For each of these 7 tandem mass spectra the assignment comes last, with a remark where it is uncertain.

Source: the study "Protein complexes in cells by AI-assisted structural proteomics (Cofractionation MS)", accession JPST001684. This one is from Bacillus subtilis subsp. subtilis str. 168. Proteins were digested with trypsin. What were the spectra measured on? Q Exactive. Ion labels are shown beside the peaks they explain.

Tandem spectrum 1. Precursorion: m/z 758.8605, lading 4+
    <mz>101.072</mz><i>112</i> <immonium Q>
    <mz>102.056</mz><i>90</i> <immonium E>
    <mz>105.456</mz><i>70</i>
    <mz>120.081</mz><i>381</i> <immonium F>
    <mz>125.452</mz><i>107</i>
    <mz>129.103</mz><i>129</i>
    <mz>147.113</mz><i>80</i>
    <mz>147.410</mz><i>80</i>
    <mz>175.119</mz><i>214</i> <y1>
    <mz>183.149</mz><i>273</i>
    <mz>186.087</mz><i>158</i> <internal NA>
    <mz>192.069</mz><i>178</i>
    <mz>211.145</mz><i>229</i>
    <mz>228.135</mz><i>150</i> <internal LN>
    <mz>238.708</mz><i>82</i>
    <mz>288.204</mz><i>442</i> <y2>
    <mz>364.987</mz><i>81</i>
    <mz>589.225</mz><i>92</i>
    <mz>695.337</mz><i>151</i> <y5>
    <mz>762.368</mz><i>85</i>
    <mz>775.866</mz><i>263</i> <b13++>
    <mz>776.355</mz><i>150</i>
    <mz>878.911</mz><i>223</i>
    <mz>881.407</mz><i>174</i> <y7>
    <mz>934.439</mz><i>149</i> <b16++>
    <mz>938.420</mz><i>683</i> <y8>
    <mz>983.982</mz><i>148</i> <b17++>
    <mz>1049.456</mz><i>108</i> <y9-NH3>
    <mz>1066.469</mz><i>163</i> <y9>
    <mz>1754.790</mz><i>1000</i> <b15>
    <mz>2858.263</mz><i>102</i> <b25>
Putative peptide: C[+71.0371]LNAHNRQDEQGLFGIVQGGEYEDLR
Posterior probability: 0.90

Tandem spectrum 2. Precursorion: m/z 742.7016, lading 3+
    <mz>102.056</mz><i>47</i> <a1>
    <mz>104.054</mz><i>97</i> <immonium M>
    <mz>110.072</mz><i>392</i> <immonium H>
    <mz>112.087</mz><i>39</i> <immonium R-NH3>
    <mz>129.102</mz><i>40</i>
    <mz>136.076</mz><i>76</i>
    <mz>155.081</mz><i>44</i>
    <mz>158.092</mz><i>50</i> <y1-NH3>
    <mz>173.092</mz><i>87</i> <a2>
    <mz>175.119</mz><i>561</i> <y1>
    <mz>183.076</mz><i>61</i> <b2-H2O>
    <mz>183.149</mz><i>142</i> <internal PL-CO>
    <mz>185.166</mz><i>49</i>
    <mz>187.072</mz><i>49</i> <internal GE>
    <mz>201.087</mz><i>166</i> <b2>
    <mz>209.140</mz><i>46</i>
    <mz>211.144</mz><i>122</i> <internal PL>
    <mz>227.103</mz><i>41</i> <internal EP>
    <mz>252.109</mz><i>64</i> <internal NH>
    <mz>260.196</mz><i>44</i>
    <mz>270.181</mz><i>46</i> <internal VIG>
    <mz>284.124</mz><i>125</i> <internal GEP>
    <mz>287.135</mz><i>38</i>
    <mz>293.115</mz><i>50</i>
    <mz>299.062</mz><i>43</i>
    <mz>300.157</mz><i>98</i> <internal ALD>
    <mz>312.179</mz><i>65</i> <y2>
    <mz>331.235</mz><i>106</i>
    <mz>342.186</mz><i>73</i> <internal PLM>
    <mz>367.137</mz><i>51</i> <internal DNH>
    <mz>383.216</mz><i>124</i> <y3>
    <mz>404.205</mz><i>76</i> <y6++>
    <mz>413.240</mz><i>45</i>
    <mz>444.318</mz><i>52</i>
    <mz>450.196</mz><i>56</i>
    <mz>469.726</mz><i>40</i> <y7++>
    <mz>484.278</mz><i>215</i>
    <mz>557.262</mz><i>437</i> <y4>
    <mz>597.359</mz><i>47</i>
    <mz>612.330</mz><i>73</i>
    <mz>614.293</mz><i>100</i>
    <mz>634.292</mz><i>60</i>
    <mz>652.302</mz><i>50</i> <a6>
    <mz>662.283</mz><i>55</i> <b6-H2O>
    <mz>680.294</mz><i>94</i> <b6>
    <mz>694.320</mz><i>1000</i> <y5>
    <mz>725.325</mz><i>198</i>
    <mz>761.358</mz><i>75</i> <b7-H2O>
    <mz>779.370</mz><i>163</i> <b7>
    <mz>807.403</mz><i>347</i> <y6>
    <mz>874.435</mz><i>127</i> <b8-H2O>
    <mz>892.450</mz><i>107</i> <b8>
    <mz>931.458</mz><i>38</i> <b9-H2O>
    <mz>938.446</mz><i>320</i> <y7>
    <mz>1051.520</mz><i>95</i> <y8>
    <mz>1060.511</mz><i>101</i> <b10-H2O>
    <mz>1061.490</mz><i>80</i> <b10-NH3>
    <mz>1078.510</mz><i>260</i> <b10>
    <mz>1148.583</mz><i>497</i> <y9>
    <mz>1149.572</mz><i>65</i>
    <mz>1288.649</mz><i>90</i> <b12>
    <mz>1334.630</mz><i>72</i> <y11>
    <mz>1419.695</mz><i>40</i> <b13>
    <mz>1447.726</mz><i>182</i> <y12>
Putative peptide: EALDNHVIGEPLMIHC[+71.0371]AHR
Posterior probability: 0.90

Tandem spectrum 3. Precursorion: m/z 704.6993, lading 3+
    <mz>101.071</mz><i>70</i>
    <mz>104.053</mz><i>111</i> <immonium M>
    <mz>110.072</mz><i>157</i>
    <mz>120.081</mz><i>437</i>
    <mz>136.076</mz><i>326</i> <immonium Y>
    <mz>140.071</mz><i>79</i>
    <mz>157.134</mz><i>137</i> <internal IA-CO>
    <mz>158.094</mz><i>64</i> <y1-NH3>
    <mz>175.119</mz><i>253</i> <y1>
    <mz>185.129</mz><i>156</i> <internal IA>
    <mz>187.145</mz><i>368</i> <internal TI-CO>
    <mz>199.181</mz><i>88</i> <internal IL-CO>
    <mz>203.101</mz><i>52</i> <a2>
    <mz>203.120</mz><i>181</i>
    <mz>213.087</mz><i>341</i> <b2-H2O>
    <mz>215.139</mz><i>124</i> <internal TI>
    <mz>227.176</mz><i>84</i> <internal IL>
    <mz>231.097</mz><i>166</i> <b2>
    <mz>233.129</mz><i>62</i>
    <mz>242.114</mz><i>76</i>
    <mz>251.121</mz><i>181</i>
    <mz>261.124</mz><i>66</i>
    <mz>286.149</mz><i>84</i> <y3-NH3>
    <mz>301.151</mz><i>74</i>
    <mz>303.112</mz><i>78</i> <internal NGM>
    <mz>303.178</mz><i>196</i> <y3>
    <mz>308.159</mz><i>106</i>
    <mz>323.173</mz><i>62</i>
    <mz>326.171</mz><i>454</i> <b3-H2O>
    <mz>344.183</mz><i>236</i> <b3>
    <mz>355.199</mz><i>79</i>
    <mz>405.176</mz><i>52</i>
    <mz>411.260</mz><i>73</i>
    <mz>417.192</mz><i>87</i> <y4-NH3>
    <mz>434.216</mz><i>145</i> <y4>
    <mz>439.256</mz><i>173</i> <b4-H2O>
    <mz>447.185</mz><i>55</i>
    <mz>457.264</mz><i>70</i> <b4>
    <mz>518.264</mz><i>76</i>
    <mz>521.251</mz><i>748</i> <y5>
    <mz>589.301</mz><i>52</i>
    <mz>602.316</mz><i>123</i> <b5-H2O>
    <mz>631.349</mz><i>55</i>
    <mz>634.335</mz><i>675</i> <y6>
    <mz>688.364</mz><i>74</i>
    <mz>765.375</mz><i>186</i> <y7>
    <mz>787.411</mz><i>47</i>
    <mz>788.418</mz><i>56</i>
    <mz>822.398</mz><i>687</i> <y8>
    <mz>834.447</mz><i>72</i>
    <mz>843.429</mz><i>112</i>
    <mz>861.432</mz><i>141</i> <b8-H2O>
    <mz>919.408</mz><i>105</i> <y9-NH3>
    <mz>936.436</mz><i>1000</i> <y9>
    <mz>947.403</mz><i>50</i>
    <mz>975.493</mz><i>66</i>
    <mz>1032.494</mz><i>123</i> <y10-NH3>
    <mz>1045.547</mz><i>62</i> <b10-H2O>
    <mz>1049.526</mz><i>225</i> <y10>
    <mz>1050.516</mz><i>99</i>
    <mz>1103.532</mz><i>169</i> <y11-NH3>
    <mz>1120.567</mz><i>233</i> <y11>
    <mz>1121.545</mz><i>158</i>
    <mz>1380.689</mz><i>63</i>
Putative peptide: ETILYTGTIALNGMLSMGAR
Posterior probability: 0.99

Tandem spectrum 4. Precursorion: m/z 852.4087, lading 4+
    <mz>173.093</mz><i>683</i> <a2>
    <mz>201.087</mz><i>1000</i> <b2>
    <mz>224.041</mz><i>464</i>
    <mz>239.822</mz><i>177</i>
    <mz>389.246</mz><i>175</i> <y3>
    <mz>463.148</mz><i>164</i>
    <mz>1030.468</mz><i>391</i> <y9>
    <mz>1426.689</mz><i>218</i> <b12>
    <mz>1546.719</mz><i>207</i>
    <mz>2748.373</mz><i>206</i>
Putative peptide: AEIENNLEREEVVQGQTTAHQPQEGDDNKK
Posterior probability: 0.60
Other possibilities: other, probability 0.40

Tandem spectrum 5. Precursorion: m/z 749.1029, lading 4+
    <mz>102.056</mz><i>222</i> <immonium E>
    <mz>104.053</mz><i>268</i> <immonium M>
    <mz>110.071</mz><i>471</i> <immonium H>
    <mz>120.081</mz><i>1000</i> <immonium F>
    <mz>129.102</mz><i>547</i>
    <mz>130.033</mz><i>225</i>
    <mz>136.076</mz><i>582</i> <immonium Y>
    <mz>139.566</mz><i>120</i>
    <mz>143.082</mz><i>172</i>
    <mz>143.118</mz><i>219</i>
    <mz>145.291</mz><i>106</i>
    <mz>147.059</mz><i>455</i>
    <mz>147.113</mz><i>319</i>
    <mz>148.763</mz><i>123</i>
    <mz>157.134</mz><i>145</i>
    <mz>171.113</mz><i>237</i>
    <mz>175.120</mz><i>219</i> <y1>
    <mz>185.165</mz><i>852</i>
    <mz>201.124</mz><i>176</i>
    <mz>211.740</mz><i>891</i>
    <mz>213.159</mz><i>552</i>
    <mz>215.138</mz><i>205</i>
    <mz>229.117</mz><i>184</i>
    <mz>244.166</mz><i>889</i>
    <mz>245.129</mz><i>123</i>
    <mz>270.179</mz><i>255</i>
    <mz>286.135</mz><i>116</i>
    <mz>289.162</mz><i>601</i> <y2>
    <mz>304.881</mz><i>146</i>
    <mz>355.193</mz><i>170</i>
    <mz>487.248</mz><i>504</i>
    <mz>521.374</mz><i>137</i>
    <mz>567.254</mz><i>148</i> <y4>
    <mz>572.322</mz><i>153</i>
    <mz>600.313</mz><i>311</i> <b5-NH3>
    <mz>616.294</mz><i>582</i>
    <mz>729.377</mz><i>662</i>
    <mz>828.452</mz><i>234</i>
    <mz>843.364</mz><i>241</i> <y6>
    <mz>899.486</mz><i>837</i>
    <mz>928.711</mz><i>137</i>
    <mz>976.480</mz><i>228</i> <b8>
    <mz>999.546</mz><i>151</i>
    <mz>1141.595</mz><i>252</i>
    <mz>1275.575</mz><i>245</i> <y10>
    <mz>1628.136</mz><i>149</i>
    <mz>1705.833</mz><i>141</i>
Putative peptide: KLFNNLMDVTYNQHGFLDFEYDNR
Posterior probability: 0.90

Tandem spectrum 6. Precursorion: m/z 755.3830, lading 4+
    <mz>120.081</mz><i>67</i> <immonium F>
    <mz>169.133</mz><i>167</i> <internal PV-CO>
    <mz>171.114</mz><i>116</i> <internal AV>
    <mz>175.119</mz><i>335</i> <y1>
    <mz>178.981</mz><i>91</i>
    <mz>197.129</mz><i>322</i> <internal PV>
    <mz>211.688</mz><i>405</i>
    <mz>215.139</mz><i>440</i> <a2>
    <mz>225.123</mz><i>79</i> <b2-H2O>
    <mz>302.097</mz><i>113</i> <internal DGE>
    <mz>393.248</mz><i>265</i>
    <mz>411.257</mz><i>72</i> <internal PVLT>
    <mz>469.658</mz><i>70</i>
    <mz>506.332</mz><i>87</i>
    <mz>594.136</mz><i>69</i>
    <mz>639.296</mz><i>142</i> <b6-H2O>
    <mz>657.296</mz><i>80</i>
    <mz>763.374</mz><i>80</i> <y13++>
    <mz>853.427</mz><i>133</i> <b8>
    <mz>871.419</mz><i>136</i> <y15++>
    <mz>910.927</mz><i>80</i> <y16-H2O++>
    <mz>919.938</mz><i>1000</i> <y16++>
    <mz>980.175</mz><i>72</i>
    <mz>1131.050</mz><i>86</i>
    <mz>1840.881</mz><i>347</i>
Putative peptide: ELDGELPVLTLPTDYSRPAVQTFEGDR
Posterior probability: 0.60
Other possibilities: other, probability 0.40

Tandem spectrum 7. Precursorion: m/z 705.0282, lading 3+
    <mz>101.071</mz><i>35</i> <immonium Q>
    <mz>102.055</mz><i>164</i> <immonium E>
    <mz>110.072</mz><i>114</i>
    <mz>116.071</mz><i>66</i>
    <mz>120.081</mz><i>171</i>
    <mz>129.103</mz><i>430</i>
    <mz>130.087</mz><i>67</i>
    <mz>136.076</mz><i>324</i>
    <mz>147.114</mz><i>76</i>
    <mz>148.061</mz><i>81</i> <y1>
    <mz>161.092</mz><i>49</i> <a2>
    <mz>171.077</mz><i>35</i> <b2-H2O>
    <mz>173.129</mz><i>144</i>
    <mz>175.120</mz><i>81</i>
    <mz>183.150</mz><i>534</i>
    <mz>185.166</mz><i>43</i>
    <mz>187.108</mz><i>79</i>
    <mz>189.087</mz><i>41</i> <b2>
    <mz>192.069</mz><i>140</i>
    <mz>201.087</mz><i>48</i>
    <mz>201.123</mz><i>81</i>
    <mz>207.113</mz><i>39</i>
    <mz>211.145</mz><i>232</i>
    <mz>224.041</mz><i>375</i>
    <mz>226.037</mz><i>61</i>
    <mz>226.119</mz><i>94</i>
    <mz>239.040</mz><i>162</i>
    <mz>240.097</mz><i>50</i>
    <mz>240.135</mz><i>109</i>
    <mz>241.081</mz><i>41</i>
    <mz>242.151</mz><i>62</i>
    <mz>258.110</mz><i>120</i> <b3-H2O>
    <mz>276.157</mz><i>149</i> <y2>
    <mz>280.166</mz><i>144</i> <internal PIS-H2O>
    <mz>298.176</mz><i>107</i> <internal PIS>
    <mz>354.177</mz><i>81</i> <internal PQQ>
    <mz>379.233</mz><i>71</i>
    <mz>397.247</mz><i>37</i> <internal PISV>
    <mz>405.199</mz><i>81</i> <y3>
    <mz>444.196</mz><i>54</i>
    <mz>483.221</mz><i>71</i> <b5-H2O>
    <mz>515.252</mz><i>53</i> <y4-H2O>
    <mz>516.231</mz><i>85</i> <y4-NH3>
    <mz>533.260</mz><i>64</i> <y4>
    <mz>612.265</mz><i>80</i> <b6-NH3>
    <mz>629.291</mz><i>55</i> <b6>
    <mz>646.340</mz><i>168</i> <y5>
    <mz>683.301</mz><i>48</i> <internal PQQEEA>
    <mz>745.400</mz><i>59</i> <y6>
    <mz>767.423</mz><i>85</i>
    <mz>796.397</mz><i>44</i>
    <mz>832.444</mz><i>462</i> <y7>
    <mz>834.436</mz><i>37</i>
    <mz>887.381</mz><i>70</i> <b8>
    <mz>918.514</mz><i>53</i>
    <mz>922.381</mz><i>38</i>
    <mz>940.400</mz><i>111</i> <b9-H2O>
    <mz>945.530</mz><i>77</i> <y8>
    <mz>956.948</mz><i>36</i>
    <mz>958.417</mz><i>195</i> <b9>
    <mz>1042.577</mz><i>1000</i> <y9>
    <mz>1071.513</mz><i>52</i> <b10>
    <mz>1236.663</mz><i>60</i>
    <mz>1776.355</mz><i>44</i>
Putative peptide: TSSPQQEEALPISVLQEKE
Posterior probability: 0.99